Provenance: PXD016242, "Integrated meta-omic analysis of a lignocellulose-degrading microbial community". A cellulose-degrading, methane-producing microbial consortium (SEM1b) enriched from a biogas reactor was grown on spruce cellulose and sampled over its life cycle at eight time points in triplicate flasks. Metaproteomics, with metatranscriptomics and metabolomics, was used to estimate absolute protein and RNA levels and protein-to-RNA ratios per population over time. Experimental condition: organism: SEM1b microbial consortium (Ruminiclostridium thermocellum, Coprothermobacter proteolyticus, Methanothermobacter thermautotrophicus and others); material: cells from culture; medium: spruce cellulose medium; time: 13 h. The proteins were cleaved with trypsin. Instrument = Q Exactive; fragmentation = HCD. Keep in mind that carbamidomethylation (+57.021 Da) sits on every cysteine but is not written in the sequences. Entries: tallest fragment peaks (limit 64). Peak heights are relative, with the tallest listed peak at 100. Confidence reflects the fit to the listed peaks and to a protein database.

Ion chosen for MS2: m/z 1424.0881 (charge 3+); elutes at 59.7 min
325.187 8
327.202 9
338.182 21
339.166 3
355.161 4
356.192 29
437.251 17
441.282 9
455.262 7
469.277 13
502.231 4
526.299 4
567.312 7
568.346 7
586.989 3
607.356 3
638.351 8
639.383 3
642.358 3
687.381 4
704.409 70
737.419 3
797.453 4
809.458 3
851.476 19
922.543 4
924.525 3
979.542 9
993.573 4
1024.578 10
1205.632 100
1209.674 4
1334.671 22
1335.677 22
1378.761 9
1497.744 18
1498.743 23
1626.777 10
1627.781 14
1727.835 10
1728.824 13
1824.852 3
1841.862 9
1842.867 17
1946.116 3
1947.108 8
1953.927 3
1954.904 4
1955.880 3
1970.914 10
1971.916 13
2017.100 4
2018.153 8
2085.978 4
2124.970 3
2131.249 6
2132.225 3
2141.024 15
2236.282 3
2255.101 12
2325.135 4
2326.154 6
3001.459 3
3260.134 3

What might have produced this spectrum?
IQNIVASANLGKPLNLEAVALGLENTEYEPEQFPGLVYR 0.99

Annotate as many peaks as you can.
internal-PLN = 325.187; internal-NIV = 327.202; y2 = 338.182; b3-NH3 = 339.166; internal-PEQ = 355.161; b3 = 356.192; y3 = 437.251; a4 = 441.282; internal-QNIV = 455.262; b4 = 469.277; internal-PEQF = 502.231; internal-PLNLE = 567.312; b5 = 568.346; y5 = 607.356; internal-PLNLEA = 638.351; b6 = 639.383; y6-NH3 = 687.381; y6 = 704.409; b8 = 797.453; y7 = 851.476; y8 = 979.542; b10 = 1024.578; y10 = 1205.632; y11 = 1334.671; y11 M+1 = 1335.677; y12 = 1497.744; y12 M+1 = 1498.743; y13 = 1626.777; y13 M+1 = 1627.781; y14 = 1727.835; y14 M+1 = 1728.824; y15-NH3 = 1824.852; y15 = 1841.862; y15 M+1 = 1842.867; b19 = 1946.116; b19 M+1 = 1947.108; y16 = 1970.914; y16 M+1 = 1971.916; y18 = 2141.024; y20 = 2325.135; y20 M+1 = 2326.154

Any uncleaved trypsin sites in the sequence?
None present.

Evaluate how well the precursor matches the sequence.
The computed m/z is 1424.0847; the error is therefore +2.4 ppm.

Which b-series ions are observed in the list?
b3, b4, b5, b6, b8, b10 and b19.